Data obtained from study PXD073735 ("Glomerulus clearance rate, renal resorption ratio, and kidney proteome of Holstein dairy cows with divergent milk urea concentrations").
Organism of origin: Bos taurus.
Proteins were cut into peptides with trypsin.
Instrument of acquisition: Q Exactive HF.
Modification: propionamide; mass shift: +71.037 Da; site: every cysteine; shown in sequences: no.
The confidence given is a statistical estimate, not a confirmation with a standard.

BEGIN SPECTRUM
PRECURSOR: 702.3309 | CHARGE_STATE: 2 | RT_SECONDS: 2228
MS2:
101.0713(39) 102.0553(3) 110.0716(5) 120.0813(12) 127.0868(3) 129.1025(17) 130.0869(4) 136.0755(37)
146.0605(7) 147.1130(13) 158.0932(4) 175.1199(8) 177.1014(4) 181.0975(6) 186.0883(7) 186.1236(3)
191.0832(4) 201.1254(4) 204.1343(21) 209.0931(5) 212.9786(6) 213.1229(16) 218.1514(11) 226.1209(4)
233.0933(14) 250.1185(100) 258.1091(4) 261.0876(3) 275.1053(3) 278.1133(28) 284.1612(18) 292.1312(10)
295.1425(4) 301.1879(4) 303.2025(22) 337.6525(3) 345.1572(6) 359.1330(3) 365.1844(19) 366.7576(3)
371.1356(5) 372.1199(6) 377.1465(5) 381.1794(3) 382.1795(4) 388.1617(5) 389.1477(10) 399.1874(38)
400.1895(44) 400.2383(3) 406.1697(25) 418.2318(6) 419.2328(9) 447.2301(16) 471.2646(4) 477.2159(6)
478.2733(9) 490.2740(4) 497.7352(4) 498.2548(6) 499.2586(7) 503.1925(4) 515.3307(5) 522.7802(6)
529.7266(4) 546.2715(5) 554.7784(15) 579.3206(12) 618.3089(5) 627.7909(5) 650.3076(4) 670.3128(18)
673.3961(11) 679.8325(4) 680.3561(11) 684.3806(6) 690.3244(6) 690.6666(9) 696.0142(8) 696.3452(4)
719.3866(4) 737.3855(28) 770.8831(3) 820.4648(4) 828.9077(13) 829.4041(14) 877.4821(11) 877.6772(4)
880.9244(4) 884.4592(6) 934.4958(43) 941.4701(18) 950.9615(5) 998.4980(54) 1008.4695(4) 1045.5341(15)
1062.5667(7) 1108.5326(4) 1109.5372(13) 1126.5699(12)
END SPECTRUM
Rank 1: NYQGGFGTTLM(+15.99)AK - firm
Molecular formula: C61H94N16O20S; Theoretical neutral mass: 1402.6551 Da; Bonds covered: 11 of 12; Source protein: 3-hydroxyisobutyrate dehydrogenase, mitochondrial (HIBADH, Q2HJD7); Position in protein: 272-284; Organism: Bos taurus; Measured neutral mass: 1402.647 Da; Termini: one end was not made by the enzyme; Order not fixed by the main ion series: N1-Y2
Identified fragments: 101.07 [immonium Q], 120.08 [immonium F], 129.10 [y1-H2O+], 130.09 [y1-NH3+], 136.08 [immonium Y], 147.11 [y1+], 158.09 [int QG-CO], 186.09 [int QG], 201.13 [y2-NH3+], 218.15 [y2+], 250.12 [a2+], 261.09 [b2-NH3+], 278.11 [b2+], 292.13 [int YQ], 301.19 [y3-CH4SO+], 365.18 [y3+], 388.16 [b3-H2O+], 389.15 [b3-NH3+], 406.17 [b3+], 478.27 [y4+], 503.19 [b5-NH3+], 554.78 [y11-H2O++], 579.32 [y5+], 680.36 [y6+], 719.39 [y7-H2O+], 737.39 [y7+], 877.48 [y9-CH4SO+], 884.46 [y8+], 934.50 [y10-CH4SO+], 941.47 [y9+], 998.50 [y10+], 1108.53 [y11-H2O+], 1109.54 [y11-NH3+], 1126.57 [y11+]